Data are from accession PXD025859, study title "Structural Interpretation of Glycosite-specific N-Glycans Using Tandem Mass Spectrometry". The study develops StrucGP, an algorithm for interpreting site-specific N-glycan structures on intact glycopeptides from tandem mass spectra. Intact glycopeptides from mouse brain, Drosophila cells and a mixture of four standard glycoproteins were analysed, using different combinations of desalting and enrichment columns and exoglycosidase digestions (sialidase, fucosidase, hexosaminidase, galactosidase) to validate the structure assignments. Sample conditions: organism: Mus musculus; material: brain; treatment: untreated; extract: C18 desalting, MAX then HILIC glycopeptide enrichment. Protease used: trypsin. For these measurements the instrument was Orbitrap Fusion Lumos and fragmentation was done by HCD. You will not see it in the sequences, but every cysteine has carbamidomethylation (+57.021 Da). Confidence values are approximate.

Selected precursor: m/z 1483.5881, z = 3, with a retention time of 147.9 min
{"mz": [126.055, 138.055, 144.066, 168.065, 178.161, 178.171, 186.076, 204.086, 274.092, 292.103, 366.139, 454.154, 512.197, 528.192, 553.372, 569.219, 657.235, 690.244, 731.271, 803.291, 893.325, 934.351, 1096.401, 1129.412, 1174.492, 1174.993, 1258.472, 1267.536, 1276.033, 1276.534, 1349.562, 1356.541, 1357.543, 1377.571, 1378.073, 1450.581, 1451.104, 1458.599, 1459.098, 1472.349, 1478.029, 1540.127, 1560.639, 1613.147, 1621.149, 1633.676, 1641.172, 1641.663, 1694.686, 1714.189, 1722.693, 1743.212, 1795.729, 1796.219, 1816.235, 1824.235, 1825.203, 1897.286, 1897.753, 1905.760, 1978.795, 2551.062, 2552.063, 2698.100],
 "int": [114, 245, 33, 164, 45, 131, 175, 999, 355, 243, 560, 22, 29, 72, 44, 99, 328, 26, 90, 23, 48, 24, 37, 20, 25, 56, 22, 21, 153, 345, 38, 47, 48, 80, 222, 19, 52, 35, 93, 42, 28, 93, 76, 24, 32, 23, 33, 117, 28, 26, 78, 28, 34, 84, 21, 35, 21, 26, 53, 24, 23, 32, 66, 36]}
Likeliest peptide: no reliable match